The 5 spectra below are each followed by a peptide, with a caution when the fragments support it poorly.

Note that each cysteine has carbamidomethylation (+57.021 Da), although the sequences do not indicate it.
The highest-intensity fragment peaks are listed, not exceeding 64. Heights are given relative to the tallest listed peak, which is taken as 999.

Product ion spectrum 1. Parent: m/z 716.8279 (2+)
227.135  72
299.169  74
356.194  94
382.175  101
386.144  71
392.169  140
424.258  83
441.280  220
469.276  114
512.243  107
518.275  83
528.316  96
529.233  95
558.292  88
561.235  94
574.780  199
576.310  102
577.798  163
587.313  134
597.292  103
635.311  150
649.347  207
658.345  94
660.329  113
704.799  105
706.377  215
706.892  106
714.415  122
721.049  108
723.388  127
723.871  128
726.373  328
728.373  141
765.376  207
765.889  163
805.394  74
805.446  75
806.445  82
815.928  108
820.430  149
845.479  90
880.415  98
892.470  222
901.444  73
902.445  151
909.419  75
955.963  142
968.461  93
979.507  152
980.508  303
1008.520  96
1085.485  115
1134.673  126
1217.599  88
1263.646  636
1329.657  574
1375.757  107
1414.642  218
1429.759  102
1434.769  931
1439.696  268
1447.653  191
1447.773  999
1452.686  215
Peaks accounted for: none
Suggested sequence: unassigned

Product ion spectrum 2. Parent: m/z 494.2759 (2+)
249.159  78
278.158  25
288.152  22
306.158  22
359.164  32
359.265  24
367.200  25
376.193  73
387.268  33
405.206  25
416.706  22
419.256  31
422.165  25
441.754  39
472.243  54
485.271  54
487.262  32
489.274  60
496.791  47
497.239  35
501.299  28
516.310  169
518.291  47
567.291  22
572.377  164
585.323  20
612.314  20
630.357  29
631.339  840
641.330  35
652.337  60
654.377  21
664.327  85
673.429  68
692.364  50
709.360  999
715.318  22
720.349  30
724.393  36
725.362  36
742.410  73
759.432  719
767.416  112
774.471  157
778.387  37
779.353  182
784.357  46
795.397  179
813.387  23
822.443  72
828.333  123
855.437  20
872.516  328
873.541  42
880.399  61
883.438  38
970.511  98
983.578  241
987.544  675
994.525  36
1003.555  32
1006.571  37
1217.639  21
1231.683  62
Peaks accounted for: 387.27 y3, 472.24 b4, 485.27 p-H2O++, 516.31 y4, 631.34 y5, 742.41 y6-NH3, 759.43 y6, 872.52 y7, 987.54 p
Suggested sequence: DLKDEIVR - 75%

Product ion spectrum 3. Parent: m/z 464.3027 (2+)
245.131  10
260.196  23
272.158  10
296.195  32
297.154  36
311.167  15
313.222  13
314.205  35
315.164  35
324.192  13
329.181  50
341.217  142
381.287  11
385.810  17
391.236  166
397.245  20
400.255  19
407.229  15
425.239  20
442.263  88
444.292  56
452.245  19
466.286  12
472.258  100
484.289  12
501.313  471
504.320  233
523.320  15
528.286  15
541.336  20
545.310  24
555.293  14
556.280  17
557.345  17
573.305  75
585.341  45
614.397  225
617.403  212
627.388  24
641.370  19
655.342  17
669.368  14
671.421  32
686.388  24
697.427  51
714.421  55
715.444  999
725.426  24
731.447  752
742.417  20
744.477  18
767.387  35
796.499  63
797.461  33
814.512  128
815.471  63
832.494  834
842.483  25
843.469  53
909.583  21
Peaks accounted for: 272.16 int TLG, 296.20 b3-H2O, 314.21 b3, 329.18 int TLGG, 444.29 y4, 484.29 y5-NH3, 501.31 y5, 523.32 b6-H2O, 541.34 b6, 614.40 y6, 697.43 y7-H2O, 715.44 y7, 796.50 y8-H2O, 814.51 y8
Suggested sequence: LVTLGGVLR - 98%
Modifications: none; Chemical formula: C42H78N12O11; Matched intensity: 38%; Backbone bonds with an ion: 6 of 8; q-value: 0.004; Order not fixed by the main ion series: V7-R9

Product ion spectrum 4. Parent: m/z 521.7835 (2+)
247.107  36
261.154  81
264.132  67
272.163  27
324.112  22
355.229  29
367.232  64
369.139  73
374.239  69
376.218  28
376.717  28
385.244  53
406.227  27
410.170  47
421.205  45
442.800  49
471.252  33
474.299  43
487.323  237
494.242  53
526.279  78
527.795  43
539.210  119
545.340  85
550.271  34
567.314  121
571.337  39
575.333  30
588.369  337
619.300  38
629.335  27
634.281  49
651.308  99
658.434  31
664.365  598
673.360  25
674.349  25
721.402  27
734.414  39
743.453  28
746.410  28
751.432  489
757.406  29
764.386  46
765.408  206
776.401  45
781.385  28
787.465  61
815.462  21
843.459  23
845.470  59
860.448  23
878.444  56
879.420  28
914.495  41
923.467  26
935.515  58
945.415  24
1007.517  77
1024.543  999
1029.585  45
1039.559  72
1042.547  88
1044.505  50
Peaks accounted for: 261.15 y2, 264.13 a2, 374.24 y3, 376.22 y6++, 487.32 y4, 539.21 b4-NH3, 571.34 y5-NH3, 588.37 y5, 651.31 b5-H2O, 734.41 y6-NH3, 751.43 y6, 764.39 b6-H2O, 878.44 b7-H2O, 879.42 b7-NH3, 914.50 y7, 1042.55 p
Suggested sequence: QYYTLLNK - 98%
Modifications: none; Chemical formula: C49H75N11O14; Matched intensity: 33%; Backbone bonds with an ion: 6 of 7; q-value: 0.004; Protein match: Ras GTPase-activating protein-binding protein 2 (G3bp2, P97379); Order not fixed by the main ion series: N7-K8

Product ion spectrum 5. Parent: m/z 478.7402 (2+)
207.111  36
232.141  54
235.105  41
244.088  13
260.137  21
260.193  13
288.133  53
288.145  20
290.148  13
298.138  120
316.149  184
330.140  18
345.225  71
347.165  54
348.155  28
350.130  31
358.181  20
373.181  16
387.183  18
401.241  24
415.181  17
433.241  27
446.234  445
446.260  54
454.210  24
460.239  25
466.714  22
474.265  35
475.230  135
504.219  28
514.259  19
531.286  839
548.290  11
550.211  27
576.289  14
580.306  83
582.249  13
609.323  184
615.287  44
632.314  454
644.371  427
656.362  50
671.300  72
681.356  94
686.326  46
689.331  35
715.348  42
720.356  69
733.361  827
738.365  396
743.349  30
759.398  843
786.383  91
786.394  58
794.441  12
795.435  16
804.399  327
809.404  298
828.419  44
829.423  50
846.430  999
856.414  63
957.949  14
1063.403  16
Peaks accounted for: 260.19 y2, 330.14 b3-H2O, 348.16 b3, 446.26 y4, 609.32 y5, 720.36 y6-H2O, 738.37 y6, 809.40 y7
Suggested sequence: FAEYGEIK - 90%
Modifications: none; Chemical formula: C45H65N9O14; Matched intensity: 13%; Backbone bonds with an ion: 5 of 7; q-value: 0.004; Order not fixed by the main ion series: G5-E6, I7-K8

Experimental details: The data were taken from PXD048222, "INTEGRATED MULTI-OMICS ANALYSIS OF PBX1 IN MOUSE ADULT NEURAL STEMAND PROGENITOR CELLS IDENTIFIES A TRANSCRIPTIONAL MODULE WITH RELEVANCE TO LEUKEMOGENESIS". Derived from Mus musculus. Enzyme: trypsin. Spectra from timsTOF Pro 2. Peaks come from MaxQuant's processed lists, in which most multiply charged fragments are given as 1+.